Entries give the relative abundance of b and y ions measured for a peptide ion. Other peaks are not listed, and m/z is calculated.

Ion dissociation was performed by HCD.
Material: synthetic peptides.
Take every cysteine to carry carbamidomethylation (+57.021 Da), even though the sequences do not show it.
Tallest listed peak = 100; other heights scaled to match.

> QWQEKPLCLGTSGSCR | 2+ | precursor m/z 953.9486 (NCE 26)
443.204 8 b3
572.246 17 b4
700.341 17 b5
796.880 17 y14^2
1207.556 100 y11
1335.651 8 y12

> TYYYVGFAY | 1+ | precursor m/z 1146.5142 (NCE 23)
253.118 6 y2
265.118 11 b2
400.187 6 y3
428.182 63 b3
457.208 9 y4
556.277 67 y5
591.245 100 b4
690.313 88 b5
719.340 55 y6
747.335 47 b6
882.403 22 y7
894.403 85 b7
965.440 80 b8

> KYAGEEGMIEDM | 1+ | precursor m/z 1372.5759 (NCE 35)
150.058 6 y1
265.085 8 y2
292.166 9 b2
363.203 23 b3
394.128 6 y3
420.224 10 b4
507.212 7 y4
549.267 47 b5
638.252 2 y5
678.309 55 b6
695.274 2 y6
735.331 32 b7
866.371 100 b8
979.455 55 b9
1010.381 3 y9
1081.418 3 y10
1108.498 29 b10
1223.525 29 b11

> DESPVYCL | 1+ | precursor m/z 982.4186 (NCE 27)
245.077 7 b2
292.133 29 y2
332.109 20 b3
429.162 25 b4
455.196 60 y3
528.230 47 b5
554.264 1 y4
651.317 100 y5
691.293 42 b6
738.349 20 y6
851.324 22 b7
867.392 1 y7

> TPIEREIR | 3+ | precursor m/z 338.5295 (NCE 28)
175.119 9 y1
199.108 2 b2
287.177 9 y4^2
288.203 19 y2
351.698 27 y5^2
408.240 95 y6^2
441.234 8 b4
456.767 100 y7^2
597.336 4 b5

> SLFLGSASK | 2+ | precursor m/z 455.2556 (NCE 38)
147.113 82 y1
201.123 62 b2
234.145 93 y2
305.182 24 y3
348.192 9 b3
392.214 29 y4
449.235 100 y5
562.320 66 y6
709.388 50 y7

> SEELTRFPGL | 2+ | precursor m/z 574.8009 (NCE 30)
132.102 6 y1
217.082 79 b2
286.176 46 y3
346.124 38 b3
358.682 4 b6^2
432.217 2 b7^2
433.245 12 y4
459.209 4 b4
466.764 3 y8^2
480.743 1 b8^2
560.256 2 b5
589.346 24 y5
690.393 89 y6
716.357 24 b6
803.477 69 y7
863.426 43 b7
932.520 100 y8
1017.500 8 b9

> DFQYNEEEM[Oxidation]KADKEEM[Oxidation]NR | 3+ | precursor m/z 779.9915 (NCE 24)
175.119 1 y1
263.103 25 b2
391.161 34 b3
411.692 8 y6^2
436.197 2 y3
469.206 3 y7^2
504.724 3 y8^2
554.225 9 b4
565.240 4 y4
568.772 3 y9^2
642.290 5 y10^2
668.267 2 b5
694.282 4 y5
706.811 7 y11^2
771.332 14 y12^2
797.310 3 b6
822.377 4 y6
835.853 17 y13^2
887.367 3 b14^2
892.875 63 y14^2
937.404 3 y7
951.889 1 b15^2
974.407 100 y15^2
1008.441 2 y8
1038.436 34 y16^2
1516.590 3 b12

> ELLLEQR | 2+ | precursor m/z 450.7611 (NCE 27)
175.119 8 y1
243.134 31 b2
273.156 8 y4^2
303.178 36 y2
329.698 14 y5^2
356.218 7 b3
432.220 87 y3
545.304 100 y4
658.388 81 y5
771.472 2 y6